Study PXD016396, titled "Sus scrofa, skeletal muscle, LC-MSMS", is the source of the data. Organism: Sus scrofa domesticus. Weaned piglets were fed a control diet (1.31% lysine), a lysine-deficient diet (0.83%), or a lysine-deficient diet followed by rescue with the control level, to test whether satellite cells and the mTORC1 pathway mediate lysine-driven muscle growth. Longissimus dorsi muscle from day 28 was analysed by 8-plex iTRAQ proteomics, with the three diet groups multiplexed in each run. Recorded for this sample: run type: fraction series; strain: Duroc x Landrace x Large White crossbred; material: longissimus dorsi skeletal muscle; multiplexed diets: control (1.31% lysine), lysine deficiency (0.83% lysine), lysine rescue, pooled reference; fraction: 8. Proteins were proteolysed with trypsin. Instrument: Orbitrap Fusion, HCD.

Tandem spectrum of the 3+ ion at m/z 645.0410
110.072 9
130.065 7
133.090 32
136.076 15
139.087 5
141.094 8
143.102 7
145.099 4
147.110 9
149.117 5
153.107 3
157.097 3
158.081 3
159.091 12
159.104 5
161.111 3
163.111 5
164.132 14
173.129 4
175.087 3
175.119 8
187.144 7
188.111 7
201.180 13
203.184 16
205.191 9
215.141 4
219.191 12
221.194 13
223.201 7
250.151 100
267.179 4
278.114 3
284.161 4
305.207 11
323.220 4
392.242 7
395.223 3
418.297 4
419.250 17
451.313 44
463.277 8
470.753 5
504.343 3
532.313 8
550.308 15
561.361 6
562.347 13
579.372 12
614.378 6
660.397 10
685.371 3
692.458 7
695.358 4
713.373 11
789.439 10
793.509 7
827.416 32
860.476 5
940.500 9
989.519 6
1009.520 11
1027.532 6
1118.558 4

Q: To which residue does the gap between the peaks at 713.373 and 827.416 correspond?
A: Gap: 114.043 | Match: asparagine (N) | Residue mass: 114.043

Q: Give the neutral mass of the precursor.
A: That works out to 1932.101 Da: (m/z − 1.00728) × 3.

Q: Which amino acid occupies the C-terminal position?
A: K (lysine).

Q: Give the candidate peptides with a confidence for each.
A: [+304.2054]-SASYNLSLTLQK[+304.2054]
Probability correct: 0.99

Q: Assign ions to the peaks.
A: 451.313 [y1] | 579.372 [y2] | 692.458 [y3] | 793.509 [y4] | 392.242 [b1] | 463.277 [b2] | 550.308 [b3] | 713.373 [b4] | 827.416 [b5] | 940.500 [b6] | 1027.532 [b7] | 561.361 [y2-H2O] | 562.347 [y2-NH3] | 695.358 [b4-H2O] | 1009.520 [b7-H2O] | 136.076 [Imm-Y]

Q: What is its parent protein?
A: LIM domain binding 3 (LDB3, A0A8D1NJ73), residues 71 to 82 (not unique: other genes encoding it, 11).

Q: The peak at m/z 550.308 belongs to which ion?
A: At m/z 550.308 the ion is b3, which denotes the first 3 residues (SAS), charge 1+.

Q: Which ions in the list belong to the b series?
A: b1, b2, b3, b4, b5, b6 and b7.